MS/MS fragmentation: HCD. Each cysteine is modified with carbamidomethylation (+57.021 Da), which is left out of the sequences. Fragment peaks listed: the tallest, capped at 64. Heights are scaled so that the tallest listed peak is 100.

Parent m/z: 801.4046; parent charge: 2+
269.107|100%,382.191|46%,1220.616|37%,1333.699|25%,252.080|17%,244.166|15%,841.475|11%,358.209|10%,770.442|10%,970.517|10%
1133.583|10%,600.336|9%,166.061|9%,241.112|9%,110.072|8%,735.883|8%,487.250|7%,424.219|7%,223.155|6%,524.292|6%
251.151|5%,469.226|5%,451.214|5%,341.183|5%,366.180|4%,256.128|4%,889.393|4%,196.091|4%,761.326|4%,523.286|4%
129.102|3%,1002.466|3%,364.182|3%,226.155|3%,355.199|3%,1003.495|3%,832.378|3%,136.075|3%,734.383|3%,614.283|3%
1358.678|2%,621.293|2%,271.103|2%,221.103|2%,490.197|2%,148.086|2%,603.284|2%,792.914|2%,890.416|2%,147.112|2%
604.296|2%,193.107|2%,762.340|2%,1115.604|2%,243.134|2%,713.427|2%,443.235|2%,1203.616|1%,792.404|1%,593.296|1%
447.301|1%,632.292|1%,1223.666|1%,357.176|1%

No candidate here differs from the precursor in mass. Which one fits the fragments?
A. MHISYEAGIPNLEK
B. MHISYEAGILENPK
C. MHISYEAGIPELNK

MHISYEAGILENPK, choice B. The b and y ion matches total 18 for A, 21 for B and 18 for C.

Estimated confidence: 0.99
Identified fragments: 269.107 -> b2 | 382.191 -> b3 | 1220.616 -> y11 | 1333.699 -> y12 | 244.166 -> y2 | 841.475 -> y8 | 358.209 -> y3 | 770.442 -> y7 | 970.517 -> y9 | 1133.583 -> y10 | 600.336 -> y5 | 241.112 -> a2 | 110.072 -> immonium H | 735.883 -> y13²⁺ | 487.250 -> y4 | 223.155 -> HI-CO internal | 251.151 -> HI internal | 469.226 -> b4 | 451.214 -> b4-H2O | 341.183 -> y3-NH3 | 889.393 -> b8 | 761.326 -> b6 | 129.102 -> y1-H2O | 1002.466 -> b9 | 364.182 -> b3-H2O | 226.155 -> y2-H2O | 832.378 -> b7 | 136.075 -> immonium Y | 614.283 -> b5-H2O | 147.112 -> y1 | 604.296 -> a5 | 243.134 -> LE internal | 713.427 -> y6 | 792.404 -> precursor-H2O²⁺ | 632.292 -> b5 | 357.176 -> LEN internal